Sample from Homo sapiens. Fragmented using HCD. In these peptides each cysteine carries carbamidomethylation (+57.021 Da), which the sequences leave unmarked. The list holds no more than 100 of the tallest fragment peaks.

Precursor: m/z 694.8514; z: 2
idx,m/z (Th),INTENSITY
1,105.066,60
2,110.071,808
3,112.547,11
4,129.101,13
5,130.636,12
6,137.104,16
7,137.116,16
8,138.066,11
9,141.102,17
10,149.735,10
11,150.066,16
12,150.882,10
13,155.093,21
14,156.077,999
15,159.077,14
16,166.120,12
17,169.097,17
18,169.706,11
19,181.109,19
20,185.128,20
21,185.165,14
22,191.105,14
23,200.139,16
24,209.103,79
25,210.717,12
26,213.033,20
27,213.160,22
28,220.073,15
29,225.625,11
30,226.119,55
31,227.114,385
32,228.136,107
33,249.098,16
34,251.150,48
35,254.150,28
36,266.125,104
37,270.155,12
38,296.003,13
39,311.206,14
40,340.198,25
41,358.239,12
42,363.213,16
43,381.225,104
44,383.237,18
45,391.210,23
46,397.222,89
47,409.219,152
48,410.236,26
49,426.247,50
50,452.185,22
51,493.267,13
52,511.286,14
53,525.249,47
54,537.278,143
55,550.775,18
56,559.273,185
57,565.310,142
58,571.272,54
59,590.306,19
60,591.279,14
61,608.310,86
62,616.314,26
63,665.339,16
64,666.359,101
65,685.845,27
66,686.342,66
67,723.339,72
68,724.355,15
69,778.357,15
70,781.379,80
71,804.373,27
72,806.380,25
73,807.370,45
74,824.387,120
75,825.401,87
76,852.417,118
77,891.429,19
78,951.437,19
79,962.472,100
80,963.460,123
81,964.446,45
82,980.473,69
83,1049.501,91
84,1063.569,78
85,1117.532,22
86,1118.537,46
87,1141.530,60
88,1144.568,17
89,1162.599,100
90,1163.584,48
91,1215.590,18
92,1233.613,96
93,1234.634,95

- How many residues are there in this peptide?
  Residues: 14.

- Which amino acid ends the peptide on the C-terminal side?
  Histidine (H).

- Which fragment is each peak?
  - 156.077: y(1)
- 110.071: imm. H
- 227.114: y(2)
- 559.273: y(11)^2
- 409.219: b(4)
- 537.278: b(5)
- 565.310: y(6)
- 963.460: y(10)-NH3
- 824.387: b(8)
- 852.417: y(9)
- 266.125: internal HQ
- 381.225: a(4)
- 666.359: y(7)
- 962.472: y(10)-H2O
- 1162.599: b(12)
- 1233.613: b(13)
- 1049.501: b(11)
- 397.222: y(4)
- 608.310: b(6)
- 781.379: y(8)
- 209.103: y(2)-H2O
- 723.339: b(7)
- 980.473: y(10)
- 686.342: parent-NH3^2
- 226.119: internal PAG
- 251.150: internal IH
- 525.249: b(11)^2
- 807.370: b(8)-NH3
- 254.150: b(3)-H2O
- 685.845: parent-H2O^2
- 340.198: y(3)
- 806.380: b(8)-H2O
- 391.210: b(4)-H2O
- 1117.532: y(11)
- 452.185: internal HQAD
- 185.128: internal LA
- 590.306: b(6)-H2O
- 1215.590: b(13)-H2O
- 169.097: internal PA
- 1144.568: b(12)-H2O
- 141.102: internal PA-CO
- 159.077: b(2)
- 591.279: b(6)-NH3
- 138.066: y(1)-H2O

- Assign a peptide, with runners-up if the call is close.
  GTIHQADTPAGLAH 99%